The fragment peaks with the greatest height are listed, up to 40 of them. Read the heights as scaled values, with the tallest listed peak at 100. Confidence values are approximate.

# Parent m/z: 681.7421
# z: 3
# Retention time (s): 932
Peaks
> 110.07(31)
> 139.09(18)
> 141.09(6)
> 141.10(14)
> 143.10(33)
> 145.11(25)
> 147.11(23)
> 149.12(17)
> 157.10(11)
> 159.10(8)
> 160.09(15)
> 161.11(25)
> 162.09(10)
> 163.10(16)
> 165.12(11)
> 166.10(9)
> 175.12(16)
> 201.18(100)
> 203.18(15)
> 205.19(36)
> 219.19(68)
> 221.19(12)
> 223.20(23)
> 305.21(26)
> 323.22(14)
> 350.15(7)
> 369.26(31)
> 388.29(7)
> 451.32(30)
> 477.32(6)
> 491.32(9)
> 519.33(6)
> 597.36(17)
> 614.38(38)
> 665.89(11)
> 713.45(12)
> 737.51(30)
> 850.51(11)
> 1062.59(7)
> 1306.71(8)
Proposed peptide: [iTRAQ8plex]-K[iTRAQ8plex]PFPDHVYK[iTRAQ8plex] (prob. 0.99)
Modified residues: an iTRAQ 8-plex tag on the N-terminus, an iTRAQ 8-plex tag on K1 and an iTRAQ 8-plex tag on K9 | Molecular formula: C76[13C]21H151N22[15N]3O22 | Monoisotopic mass: 2042.2081 Da | Mass error: -1.8 ppm | Intensity explained: 33% | Backbone bonds with an ion: 6 of 8 | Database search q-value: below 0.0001 | From protein: Dihydropyrimidinase-related protein 2 (A0A3Q1EW07) | Protein positions: 473-481 | Neutral mass: 2042.204 Da | Order not fixed by the main ion series: P2-F3, P4-D5
What each peak is:
| m/z | ion |
|---|---|
| 110.07 | immonium H |
| 305.21 | intact tag |
| 350.15 | int PDH |
| 369.26 | b1++ |
| 451.32 | y1 |
| 491.32 | b3++ |
| 597.36 | b5++ |
| 614.38 | y2 |
| 665.89 | b6++ |
| 713.45 | y3 |
| 737.51 | b1 |
| 850.51 | y4 |
| 1062.59 | y6 |
| 1306.71 | y8 |

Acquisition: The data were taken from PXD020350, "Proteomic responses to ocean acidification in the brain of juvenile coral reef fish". The biological material was derived from Acanthochromis polyacanthus. Sample details: material: whole brain; time: juvenile, 5 weeks old; extract: protein, tryptic peptides, SCX fractionated; mixed channels: control and elevated CO2 (short-term, long-term, inter-generational) for sensitive and tolerant parental phenotypes. Cleaved with trypsin. Which instrument? Q Exactive HF.